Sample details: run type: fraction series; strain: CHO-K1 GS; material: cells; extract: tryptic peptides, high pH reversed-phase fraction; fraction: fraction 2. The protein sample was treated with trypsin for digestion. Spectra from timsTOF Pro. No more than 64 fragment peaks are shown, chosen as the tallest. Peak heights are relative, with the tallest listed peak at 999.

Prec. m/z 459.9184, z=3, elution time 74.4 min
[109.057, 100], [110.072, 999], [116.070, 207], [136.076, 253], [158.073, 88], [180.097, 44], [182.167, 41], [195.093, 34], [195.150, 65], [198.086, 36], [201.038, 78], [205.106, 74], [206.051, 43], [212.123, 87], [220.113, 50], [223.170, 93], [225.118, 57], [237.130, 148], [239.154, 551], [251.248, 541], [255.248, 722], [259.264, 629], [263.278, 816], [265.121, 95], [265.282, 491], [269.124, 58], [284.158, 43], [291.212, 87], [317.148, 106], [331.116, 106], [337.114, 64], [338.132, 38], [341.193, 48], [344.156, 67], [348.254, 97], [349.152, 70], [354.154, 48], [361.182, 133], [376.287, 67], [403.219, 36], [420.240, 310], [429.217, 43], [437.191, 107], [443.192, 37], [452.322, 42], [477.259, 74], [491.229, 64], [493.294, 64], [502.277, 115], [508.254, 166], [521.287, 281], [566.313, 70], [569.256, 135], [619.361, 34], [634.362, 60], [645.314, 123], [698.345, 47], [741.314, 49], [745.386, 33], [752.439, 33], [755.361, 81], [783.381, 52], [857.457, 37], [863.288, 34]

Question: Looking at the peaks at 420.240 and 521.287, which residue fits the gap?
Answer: The distance between the peaks is 101.047, which fits the residue mass of threonine (T), 101.048.

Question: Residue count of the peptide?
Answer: The peptide has 9 residues.

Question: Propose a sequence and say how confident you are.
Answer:
  [+304.2071]-DTIVHFGER	99%

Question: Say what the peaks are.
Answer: 361.182 = y3 | 508.254 = y4 | 645.314 = y5 | 857.457 = y7 | 420.240 = b1 | 521.287 = b2 | 634.362 = b3 | 344.156 = y3-NH3 | 491.229 = y4-NH3 | 493.294 = a2 | 110.072 = imm(H)

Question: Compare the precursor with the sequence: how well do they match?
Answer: Using the theoretical m/z of 459.9197, one obtains an error of -2.9 ppm.

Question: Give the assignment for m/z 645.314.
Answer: Ion: y5. m/z: 645.314. Corresponds to the last 5 residues (HFGER), charge 1+.